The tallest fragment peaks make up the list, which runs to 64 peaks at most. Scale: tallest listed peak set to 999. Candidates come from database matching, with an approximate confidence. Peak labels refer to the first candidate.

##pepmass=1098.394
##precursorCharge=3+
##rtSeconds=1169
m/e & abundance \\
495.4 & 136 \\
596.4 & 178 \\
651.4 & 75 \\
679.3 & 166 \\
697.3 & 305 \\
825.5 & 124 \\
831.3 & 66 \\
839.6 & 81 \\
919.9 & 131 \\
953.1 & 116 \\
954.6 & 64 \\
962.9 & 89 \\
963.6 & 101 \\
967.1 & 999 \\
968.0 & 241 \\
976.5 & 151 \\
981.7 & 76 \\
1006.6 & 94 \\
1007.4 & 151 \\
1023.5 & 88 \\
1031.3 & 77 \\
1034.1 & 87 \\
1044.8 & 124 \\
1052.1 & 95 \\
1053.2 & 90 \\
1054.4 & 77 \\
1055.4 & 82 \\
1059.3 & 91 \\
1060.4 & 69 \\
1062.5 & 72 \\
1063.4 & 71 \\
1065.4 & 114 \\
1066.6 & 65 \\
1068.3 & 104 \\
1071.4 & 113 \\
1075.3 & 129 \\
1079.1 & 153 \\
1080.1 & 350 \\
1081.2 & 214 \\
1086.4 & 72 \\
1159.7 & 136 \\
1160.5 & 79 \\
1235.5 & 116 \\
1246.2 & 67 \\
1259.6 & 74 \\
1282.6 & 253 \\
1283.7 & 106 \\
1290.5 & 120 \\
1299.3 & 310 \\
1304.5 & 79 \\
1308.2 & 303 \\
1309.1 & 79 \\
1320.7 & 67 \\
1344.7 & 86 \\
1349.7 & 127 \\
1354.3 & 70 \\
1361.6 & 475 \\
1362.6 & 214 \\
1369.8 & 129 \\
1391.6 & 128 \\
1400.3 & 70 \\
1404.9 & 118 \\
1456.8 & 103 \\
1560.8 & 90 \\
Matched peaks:
  495.4 y3
  596.4 y4
  651.4 a5
  679.3 b5
  697.3 y5
  825.5 y6
  839.6 y12^2
  962.9 y14^2
  967.1 b15^2
  976.5 y7
  1006.6 y15^2 or b16-H2O^2
  1023.5 b8
  1031.3 y23^3
  1159.7 b18^2
  1259.6 y19^2
  1282.6 b10
  1283.7 b10+i
  1299.3 b20^2
  1308.2 y20^2
  1344.7 y10-NH3
  1349.7 b21^2
  1361.6 y10
  1362.6 y10+i
  1400.3 b22^2
  1456.8 b12
Potential peptides:
1) TTC[+57.0215]C[+57.0215]RPSC[+57.0215]C[+57.0215]VSSC[+57.0215]C[+57.0215]RPQC[+57.0215]C[+47.9847]QTTC[+57.0215]C[+57.0215]R	probable, 90%
Theoretical neutral mass: 3292.1616 Da | From protein: Keratin-associated protein 4-4 (KRTAP4-4, Q9BYR3) | Residues: 33-57 | Order taken from the database: C3-R5, S7-C8, C9-V10, C14-R15, P16-C18, C23-R25

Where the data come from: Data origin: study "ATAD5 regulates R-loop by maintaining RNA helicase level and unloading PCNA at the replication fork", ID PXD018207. The sample was sourced from Homo sapiens. Cleaved with trypsin. Spectra were acquired by CID fragmentation; the instrument was Orbitrap Fusion Lumos. Fragment m/z values are accurate only to about 0.5.